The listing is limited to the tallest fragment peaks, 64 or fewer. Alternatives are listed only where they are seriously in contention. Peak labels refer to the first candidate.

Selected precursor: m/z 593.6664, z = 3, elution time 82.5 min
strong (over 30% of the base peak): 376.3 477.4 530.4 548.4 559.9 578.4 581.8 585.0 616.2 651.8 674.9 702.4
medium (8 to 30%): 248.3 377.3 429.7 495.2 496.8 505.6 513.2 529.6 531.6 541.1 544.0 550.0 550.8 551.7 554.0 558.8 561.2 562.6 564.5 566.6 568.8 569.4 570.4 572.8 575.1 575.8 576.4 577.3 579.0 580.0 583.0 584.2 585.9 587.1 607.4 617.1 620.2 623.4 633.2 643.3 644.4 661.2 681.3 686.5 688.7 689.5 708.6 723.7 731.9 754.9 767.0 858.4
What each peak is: 376.3 y1+, 377.3 y1+ iso1, 429.7 b5++, 477.4 y2+, 495.2 b6++, 530.4 y3-H2O+, 531.6 y3-H2O+ iso1, 548.4 y3+, 559.9 b7++, 581.8 y8++, 616.2 b8++, 651.8 b9++, 702.4 b10++, 858.4 b5+
Call: (tmt)-WSNAK(ac)MEIATK(tmt) 0.99
Modifications: a TMT 6/10/11-plex tag on the N-terminus, acetylation on K5 and a TMT 6/10/11-plex tag on K11
Molecular formula: C74[13C]8H133N17[15N]2O22S
Monoisotopic mass: 1777.9802 Da
Precursor error: -1.6 ppm
Matched intensity: 47%
Bond coverage: 7 of 10
Precursor neutral mass: 1777.977 Da
Order taken from the database: W1-N3, A4-K5

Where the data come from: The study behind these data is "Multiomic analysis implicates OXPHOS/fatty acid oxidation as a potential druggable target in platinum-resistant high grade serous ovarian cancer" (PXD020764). The sample material stems from Homo sapiens. Sample conditions: material: cells; health: high grade serous ovarian cancer; extract: acetyl-lysine peptide enrichment (acetylome); multiplexed conditions: cell line pairs (platinum-sensitive and resistant), carboplatin 8 h, 24 h or vehicle, plus bridge channel. Proteins were digested with trypsin. Fragmentation by CID; spectra measured on Orbitrap Fusion. Fragment m/z values are accurate only to about 0.5.